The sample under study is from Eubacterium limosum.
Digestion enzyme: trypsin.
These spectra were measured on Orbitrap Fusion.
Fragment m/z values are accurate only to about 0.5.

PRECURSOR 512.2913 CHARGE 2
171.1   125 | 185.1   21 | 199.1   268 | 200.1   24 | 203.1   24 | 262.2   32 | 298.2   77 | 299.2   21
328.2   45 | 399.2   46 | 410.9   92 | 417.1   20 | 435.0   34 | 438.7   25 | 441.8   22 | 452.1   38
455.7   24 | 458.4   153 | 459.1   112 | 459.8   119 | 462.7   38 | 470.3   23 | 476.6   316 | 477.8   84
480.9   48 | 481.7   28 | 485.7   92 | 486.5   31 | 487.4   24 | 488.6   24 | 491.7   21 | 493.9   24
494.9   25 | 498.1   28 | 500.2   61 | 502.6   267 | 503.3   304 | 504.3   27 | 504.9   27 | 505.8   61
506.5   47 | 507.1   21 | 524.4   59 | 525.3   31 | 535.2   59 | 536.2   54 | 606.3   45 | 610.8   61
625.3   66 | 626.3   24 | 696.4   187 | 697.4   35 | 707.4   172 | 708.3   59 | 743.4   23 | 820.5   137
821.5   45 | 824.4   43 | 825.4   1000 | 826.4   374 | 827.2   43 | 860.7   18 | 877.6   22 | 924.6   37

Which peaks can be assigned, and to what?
{"524.4": "y4", "625.3": "y5", "696.4": "y6", "825.4": "y7", "199.1": "b2", "328.2": "b3", "399.2": "b4", "500.2": "b5", "171.1": "a2", "503.3": "p-18^2+", "626.3": "y5 iso1", "697.4": "y6 iso1", "826.4": "y7 iso1"}

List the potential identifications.
VVEATYTIK (confident)

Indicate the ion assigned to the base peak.
At m/z 825.4: y7, corresponding to the last 7 residues (EATYTIK), charge 1+.

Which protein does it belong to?
Chitobiase/beta-hexosaminidase C-terminal domain-containing protein (B2M23_13975, A0AAC9QVM3), residues 97 to 105 (not unique: other genes encoding it, 1).

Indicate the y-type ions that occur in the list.
y4, y5, y6 and y7.

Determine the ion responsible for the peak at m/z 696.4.
The peak at m/z 696.4 is assigned to y6, which represents the last 6 residues (ATYTIK), charge 1+.